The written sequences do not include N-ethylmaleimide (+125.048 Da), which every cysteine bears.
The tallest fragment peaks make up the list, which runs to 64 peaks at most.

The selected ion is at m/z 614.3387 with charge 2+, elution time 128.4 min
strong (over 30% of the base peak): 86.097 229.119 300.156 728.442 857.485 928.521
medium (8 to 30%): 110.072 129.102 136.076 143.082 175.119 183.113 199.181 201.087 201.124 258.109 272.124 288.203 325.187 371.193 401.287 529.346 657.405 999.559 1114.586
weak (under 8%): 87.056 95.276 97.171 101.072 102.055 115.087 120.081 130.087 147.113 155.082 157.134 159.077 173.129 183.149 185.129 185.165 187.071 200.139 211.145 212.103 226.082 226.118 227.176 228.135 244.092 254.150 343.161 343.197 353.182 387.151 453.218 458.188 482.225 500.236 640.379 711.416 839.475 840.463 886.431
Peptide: LDAAEAQQLLR (prob. 0.99)
Molecular formula: C52H90N16O18
Calculated monoisotopic mass: 1226.6619 Da
Precursor error: +0.8 ppm
Bond coverage: 10 of 10
Species: Drosophila melanogaster
Peak labels: 86.097 -> immonium L/I | 229.119 -> b2 | 857.485 -> y7 | 728.442 -> y6 | 300.156 -> b3 | 928.521 -> y8 | 999.559 -> y9 | 175.119 -> y1 | 657.405 -> y5 | 201.124 -> a2 | 288.203 -> y2 | 1114.586 -> y10 | 529.346 -> y4 | 143.082 -> internal AA | 199.181 -> internal LL-CO | 272.124 -> internal AAE | 401.287 -> y3 | 201.087 -> internal AE | 258.109 -> internal DAA | 371.193 -> b4 | 115.087 -> internal AA-CO | 187.071 -> internal DA | 387.151 -> internal DAAE | 343.197 -> a4 | 227.176 -> internal LL | 500.236 -> b5 | 102.055 -> immonium E | 839.475 -> y7-H2O | 159.077 -> internal DA-CO | 101.072 -> immonium Q | 640.379 -> y5-NH3 | 353.182 -> b4-H2O | 711.416 -> y6-NH3 | 343.161 -> internal AAEA | 840.463 -> y7-NH3 | 482.225 -> b5-H2O

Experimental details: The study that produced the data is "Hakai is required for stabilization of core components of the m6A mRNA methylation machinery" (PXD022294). Species of origin: Drosophila melanogaster. The study asks how the E3 ubiquitin ligase Hakai contributes to the m6A mRNA methyltransferase complex in Drosophila S2R+ cells. Proteome analyses compared Hakai-depleted cells with lacZ dsRNA control cells using SILAC forward and reverse label swaps, and label-free proteomes were acquired for control knockdowns. Experimental condition: strain: S2R+; material: cells; genotype: control knockdown (lacZ dsRNA). Peptides were produced with trypsin as the protease. Spectra from Q Exactive Plus, fragmentation method HCD.